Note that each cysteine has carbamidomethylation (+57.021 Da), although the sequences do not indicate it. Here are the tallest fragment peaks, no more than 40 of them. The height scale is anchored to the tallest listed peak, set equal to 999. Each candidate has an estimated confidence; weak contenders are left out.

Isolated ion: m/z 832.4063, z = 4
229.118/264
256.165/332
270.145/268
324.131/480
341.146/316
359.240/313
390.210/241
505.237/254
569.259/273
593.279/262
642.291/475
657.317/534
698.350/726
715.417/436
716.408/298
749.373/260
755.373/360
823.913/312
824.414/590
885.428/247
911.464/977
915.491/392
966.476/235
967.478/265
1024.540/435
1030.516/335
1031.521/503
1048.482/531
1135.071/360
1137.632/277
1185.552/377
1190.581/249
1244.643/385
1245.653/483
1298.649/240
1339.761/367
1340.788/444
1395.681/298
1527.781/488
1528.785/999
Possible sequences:
1) ALAACQLFLTEHGTSADGWCLLGVLHDASGR (confidence 0.90)
Molecular formula: C144H224N42O45S2; Calculated mass: 3325.5972 Da; Precursor mass error: -0.3 ppm; Bonds covered: 8 of 30; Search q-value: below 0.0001; Organism: Cupriavidus metallidurans; Precursor neutral mass: 3325.596 Da; Residues whose order the peaks leave open: A1-A3, A4-C20, G23-V24, A28-R31
Fragment assignments:
256.165,b_3
324.131,internal EHG
390.210,y_4
505.237,y_5
642.291,y_6
755.373,y_7
911.464,y_9
1024.540,y_10
1137.632,y_11
1395.681,b_13-NH3

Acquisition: The specimen is from Cupriavidus metallidurans CH34. Sample details: medium: Tris-buffered mineral salt medium with sodium gluconate. enzyme=trypsin. Precursors were fragmented using HCD; instrument: Orbitrap Exploris 480.